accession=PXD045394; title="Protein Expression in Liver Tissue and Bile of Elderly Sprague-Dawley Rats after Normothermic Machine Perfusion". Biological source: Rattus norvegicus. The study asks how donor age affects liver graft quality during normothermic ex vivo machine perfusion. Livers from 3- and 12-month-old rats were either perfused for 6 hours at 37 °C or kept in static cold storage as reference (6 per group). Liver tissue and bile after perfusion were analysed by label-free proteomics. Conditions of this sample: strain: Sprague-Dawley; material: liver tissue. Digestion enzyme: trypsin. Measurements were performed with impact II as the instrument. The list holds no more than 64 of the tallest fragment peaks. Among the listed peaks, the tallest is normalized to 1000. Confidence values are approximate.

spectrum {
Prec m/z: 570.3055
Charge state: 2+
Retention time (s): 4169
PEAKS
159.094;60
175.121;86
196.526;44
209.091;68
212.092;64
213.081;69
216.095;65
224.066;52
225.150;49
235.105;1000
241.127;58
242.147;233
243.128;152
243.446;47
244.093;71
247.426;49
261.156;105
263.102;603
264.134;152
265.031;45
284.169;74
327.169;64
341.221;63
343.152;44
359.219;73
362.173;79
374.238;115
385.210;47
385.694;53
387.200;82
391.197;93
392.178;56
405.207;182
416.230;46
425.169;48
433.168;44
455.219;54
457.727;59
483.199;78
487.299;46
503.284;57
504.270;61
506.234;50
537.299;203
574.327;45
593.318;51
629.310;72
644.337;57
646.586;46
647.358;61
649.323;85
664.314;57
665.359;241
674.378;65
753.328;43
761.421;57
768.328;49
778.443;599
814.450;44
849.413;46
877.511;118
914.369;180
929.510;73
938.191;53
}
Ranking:
#1 DFVLQYLNK [near certain, 99%]
Formula: C54H82N12O15
Calculated monoisotopic mass: 1138.6023 Da
Mass error: -5.1 ppm
Intensity explained: 50%
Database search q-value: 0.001
Order taken from the database: D1-F2, N8-K9
Fragment assignments:
| m/z | ion |
|---|---|
| 261.156 | y2 +NK |
| 374.238 | y3 +L |
| 537.299 | y4 +Y |
| 665.359 | y5 +Q |
| 778.443 | y6 +L |
| 877.511 | y7 +V |
| 263.102 | b2 +DF |
| 362.173 | b3 +V |
| 761.421 | y6-NH3 |
| 235.105 | a2 |
| 242.147 | internal LQ |
| 391.197 | internal YLN |